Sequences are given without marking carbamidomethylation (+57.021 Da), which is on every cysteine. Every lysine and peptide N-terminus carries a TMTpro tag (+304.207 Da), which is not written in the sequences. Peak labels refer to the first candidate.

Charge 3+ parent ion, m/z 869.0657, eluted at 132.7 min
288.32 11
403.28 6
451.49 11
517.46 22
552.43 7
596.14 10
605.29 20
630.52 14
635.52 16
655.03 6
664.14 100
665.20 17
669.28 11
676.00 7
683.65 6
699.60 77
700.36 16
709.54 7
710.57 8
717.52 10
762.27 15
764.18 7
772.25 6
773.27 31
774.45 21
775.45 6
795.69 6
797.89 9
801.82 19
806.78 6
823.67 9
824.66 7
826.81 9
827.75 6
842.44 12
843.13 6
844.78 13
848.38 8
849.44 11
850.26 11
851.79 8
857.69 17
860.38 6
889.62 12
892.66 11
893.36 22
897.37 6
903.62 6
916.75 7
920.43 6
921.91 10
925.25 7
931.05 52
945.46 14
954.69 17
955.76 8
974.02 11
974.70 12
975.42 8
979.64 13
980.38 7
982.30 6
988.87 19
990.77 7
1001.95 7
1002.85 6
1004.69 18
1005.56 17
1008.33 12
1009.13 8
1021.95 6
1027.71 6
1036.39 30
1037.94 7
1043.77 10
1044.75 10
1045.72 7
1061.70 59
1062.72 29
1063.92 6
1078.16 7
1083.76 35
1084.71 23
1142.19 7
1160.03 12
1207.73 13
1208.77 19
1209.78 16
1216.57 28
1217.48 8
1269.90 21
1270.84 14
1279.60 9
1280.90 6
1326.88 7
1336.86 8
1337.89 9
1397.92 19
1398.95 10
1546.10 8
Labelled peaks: 288.32: y2 +IR, 517.46: y4 +ND, 630.52: y5 +L, 717.52: y6 +S, 889.62: y8 +DG, 1004.69: y9 +D, 1061.70: y10 +G, 1208.77: y11 +F, 1336.86: y13 +GA, 669.28: y13++, 762.27: y14++ +W, 826.81: y15++ +E, 709.54: b3 +MCI, 823.67: b4 +N, 954.69: b5 +M, 1083.76: b6 +E, 1269.90: b7 +W, 1326.88: b8 +G, 664.14: b8++, 1397.92: b9 +A, 773.27: b10++ +F, 801.82: b11++ +G, 916.75: b13++ +DD, 988.87: b15++ +GS, 596.14: y11-H2O++, 764.18: b10-H2O++, 850.26: b12-H2O++, 979.64: b15-H2O++, 1036.39: b16-H2O++, 699.60: y6-H2O or b9++, 955.76: b5 isotope, 1062.72: y10 isotope, 1084.71: b6 isotope, 1209.78: y11 isotope, 1270.84: b7 isotope, 1398.95: b9 isotope
Sequence: MCINMEWGAFGDDGSLNDIR (very strong, 99%)
Elemental formula: C104[13C]7H170N28[15N]2O36S3
Matched intensity: 53%
Backbone bonds with an ion: 15 of 19
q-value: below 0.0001
From protein: Hexokinase-2 (HK2, P52789)
Location: 255-274

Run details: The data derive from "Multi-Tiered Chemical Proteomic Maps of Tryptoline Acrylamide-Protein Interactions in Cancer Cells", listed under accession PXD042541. Derived from Homo sapiens. Recorded for this sample: strain: Ramos; material: cells. Protease for the digest: trypsin. Method used for fragmentation: CID. Fragment tolerance: 0.5 m/z.